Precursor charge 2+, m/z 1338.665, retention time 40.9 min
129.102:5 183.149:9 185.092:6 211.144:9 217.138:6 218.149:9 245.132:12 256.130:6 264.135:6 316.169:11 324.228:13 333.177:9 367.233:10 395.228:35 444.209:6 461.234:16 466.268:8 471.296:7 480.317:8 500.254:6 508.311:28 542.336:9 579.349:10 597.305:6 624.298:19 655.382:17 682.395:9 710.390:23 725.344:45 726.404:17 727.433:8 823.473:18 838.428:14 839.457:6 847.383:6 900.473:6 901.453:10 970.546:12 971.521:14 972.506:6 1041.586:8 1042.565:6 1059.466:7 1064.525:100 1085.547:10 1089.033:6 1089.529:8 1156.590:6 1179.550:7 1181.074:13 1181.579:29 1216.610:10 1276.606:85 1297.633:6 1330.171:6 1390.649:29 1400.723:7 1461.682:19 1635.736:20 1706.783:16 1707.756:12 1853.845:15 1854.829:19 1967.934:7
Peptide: LMAPSPIIFAC[+71.0371]ANPDPEITYQDAK
Confidence: 0.90
Modifications: propionamide on C11
Matched intensity: 79%
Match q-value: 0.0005
Taxon: Akkermansia muciniphila
Residues whose order the peaks leave open: L1-M2, P4-S5, P16-E17, A23-K24
Ions assigned: 1064.525 is y9; 1276.606 is y11; 725.344 is y6; 395.228 is PSPI internal; 1390.649 is y12; 1181.579 is y21^2 13C; 508.311 is PSPII internal; 710.390 is b7; 1635.736 is y14; 1461.682 is y13; 624.298 is y5; 823.473 is b8; 655.382 is PSPIIF internal; 1706.783 is y15; 461.234 is y4; 1853.845 is y16; 838.428 is y7; 1181.074 is y21^2; 324.228 is PII internal; 970.546 is b9; 245.132 is b2; 316.169 is b3; 1216.610 is y22^2; 218.149 is y2; 542.336 is PIIFA internal; 211.144 is PI internal; 682.395 is a7; 333.177 is y3; 183.149 is PI-28 internal; 1089.529 is y19^2 13C; 1041.586 is b10; 471.296 is PIIF internal; 1400.723 is b13; 1179.550 is y10; 217.138 is a2; 500.254 is b5; 444.209 is y4-17; 256.130 is APS internal; 185.092 is PS internal; 1089.033 is y19^2; 597.305 is b6; 129.102 is y1-18

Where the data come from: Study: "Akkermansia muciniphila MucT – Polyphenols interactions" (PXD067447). The specimen is from Akkermansia muciniphila ATCC BAA-835. Sample details: strain: MucT (ATCC BAA-835); material: cells; medium: basal medium; treatment: vehicle control; time: 21 h. Proteins were digested with trypsin. How were the spectra acquired? On Orbitrap Exploris 480, using HCD.